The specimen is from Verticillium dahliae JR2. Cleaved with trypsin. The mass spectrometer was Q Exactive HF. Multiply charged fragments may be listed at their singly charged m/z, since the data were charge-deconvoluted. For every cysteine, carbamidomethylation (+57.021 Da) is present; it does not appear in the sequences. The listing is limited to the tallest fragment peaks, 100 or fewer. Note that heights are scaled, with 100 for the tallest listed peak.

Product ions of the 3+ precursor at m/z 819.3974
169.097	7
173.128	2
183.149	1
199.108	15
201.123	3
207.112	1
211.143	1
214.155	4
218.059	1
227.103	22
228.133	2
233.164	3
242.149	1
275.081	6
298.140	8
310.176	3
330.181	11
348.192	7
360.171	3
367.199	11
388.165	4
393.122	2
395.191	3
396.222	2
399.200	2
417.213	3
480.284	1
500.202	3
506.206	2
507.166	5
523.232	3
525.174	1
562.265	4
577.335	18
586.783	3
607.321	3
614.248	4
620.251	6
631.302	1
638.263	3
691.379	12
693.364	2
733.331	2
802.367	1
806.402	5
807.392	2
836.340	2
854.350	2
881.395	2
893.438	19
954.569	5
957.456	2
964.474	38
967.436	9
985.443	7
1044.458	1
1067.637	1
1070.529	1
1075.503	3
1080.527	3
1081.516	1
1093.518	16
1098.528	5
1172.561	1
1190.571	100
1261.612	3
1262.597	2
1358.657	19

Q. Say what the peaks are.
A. y2+ +YK (310.176), y3+ +G (367.199), y4+ +L (480.284), y5+ +P (577.335), y6+ +N (691.379), y7+ +D (806.402), y8+ +S (893.438), y9+ +A (964.474), y10+ +E (1093.518), y11+ +P (1190.571), y12+ +A (1261.612), y12++ (631.302), y13+ +P (1358.657), b2+ +LS (201.123), b3+ +F (348.192), b9+ (985.443), b10+ +L (1098.528), y7-NH3++ (395.191), y10-H2O+ (1075.503), y11-H2O+ (1172.561), y11-H2O++ (586.783), b3-H2O+ (330.181), b6-H2O+ (693.364), b9-H2O+ (967.436), b10-H2O+ (1080.527), a2+ (173.128), a9+ (957.456), a10+ (1070.529), internal PA (169.097), internal LP-CO (183.149), internal PE-CO (199.108), internal LP (211.143), internal CG (218.059), internal PE (227.103), internal GGL (228.133), internal CGG (275.081), internal APE (298.140), internal CGGL (388.165), internal PEASD (500.202)

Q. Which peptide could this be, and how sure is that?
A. LSFLSYCGGLPAPEASDNPLGYK
Match confidence: 99%

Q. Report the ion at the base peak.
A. The m/z 1190.571 peak is y11+, meaning the last 11 residues (PEASDNPLGYK), charge 1+.

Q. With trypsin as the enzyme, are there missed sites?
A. The peptide contains none.

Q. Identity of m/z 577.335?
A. m/z 577.335: y5+, the last 5 residues (PLGYK), charge 1+.